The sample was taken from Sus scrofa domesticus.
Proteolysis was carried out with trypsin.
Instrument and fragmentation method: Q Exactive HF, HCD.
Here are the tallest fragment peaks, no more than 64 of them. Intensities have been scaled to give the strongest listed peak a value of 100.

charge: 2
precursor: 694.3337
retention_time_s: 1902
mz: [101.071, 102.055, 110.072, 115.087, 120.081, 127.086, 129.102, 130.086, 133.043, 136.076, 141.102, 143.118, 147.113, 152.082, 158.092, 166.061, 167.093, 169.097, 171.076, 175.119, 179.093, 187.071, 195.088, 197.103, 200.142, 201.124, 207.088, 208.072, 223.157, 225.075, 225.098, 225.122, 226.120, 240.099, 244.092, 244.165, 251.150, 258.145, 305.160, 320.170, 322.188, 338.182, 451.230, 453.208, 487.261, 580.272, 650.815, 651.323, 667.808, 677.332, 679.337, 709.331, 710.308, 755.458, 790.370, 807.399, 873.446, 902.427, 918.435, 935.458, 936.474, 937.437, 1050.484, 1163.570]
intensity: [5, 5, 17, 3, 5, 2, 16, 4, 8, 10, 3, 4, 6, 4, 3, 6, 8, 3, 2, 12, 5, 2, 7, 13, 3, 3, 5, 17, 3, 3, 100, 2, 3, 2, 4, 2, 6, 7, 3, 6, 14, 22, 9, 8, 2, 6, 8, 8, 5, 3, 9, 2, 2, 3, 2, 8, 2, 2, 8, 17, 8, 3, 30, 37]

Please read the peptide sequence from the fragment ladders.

Converting the precursor at m/z 694.3337 (2+) to neutral mass gives 1386.653 Da.

Series: y; read from: C-terminus; start: water plus a proton (19.018):
y1 175.119: +156.101 = R
y2 322.188: +147.069 = F
y3 451.230: +129.042 = E
y4 580.272: +129.042 = E
y5 679.337: +99.065 = V
y6 807.399: +128.062 = Q
y7 935.458: +128.059 = Q
y8 1050.484: +115.026 = D
y9 1163.570: +113.086 = L/I
From: last y ion; to: whole peptide (MH+); difference: 224.09 = maybe H + S; order not shown

b ladder as read from the N-terminus, with a proton (1.007) as the base:
b2 225.098: +224.091 = maybe H + S; order not shown
b3 338.182: +113.084 = L/I
b4 453.208: +115.026 = D
b6 709.331: +256.123 = maybe Q + Q
b8 937.437: +228.106 = maybe D + L/I, or E + V, or M + P; order not shown
Taking water and the last b ion from MH+ leaves 432.21 = an unassigned stretch

From these steps alone: [gap 224.091]LDQQVEEFR. Any L could be I.

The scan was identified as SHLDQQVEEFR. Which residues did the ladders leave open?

- SH: calculated 224.091, observed 224.091
Peptide mass: 1386.653 Da (calculated).

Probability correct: 0.99
Labelled peaks:
immonium Q 101.07
immonium E 102.06
immonium H 110.07
immonium F 120.08
y1-NH3 158.09
y1 175.12
a2 197.10
b2-H2O 207.09
internal HL-CO 223.16
b2 225.10
internal DQ 244.09
internal HL 251.15
y2-NH3 305.16
b3-H2O 320.17
y2 322.19
b3 338.18
y3 451.23
b4 453.21
y4 580.27
y10++ 650.82
y10++ iso1 651.32
y5 679.34
b6 709.33
y6 807.40
y7-NH3 918.44
y7 935.46
b8 937.44
y8 1050.48
y9 1163.57